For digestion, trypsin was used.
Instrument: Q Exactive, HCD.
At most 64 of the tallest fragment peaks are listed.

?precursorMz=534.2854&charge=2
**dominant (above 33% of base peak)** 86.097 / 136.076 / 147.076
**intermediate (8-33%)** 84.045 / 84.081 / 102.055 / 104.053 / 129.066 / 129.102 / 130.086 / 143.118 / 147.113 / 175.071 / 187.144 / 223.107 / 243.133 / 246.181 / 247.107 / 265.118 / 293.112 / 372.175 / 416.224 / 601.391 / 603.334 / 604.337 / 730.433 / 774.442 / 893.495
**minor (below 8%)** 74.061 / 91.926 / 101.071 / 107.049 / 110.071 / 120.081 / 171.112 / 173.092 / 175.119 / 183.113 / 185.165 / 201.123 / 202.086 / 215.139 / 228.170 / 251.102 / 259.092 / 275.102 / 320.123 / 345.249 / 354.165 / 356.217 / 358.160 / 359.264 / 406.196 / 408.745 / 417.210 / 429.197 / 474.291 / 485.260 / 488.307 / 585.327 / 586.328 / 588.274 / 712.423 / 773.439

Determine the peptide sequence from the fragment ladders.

From precursor m/z 534.2854 and charge 2+, the neutral mass comes to 1066.556 Da.

y-ion series, C-terminus onward, starting at 19.018 (water plus a proton):
y1 147.113: +128.095 = K
y2 246.181: +99.068 = V
y3 359.264: +113.083 = L/I
y4 488.307: +129.043 = E
y5 601.391: +113.084 = L/I
y6 730.433: +129.042 = E
y7 893.495: +163.062 = Y
From: last y ion; to: whole peptide (MH+); difference: 174.07 = possibly S + S

From these steps alone: <174.07>YELELVK. Leu and Ile weigh the same, so both are written L.

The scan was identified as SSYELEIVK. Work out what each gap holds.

The gap of 174.07 is SS, calculated 174.064.
The whole peptide comes to 1066.555 Da, against 1066.556 measured.

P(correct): 0.99
Peaks accounted for: 136.08 [Imm-Y]; 86.10 [Imm-L/I]; 147.08 [a2]; 147.11 [y1]; 265.12 [int YE-CO]; 246.18 [y2]; 102.06 [Imm-E]; 175.07 [b2]; 129.10 [y1-H2O]; 730.43 [y6]; 601.39 [y5]; 130.09 [y1-NH3]; 223.11 [int SY-CO]; 84.08 [Imm-K-NH3]; 243.13 [int EL]; 293.11 [int YE]; 893.50 [y7]; 84.05 [Imm-E-H2O]; 372.18 [int ELE]; 275.10 [int YE-H2O]; 215.14 [int EL-CO]; 359.26 [y3]; 320.12 [b3-H2O]; 356.22 [int LEI]; 488.31 [y4]; 712.42 [y6-H2O]; 406.20 [int YEL]; 485.26 [int ELEI]; 251.10 [int SY]; 354.17 [int ELE-H2O]; 228.17 [y2-H2O]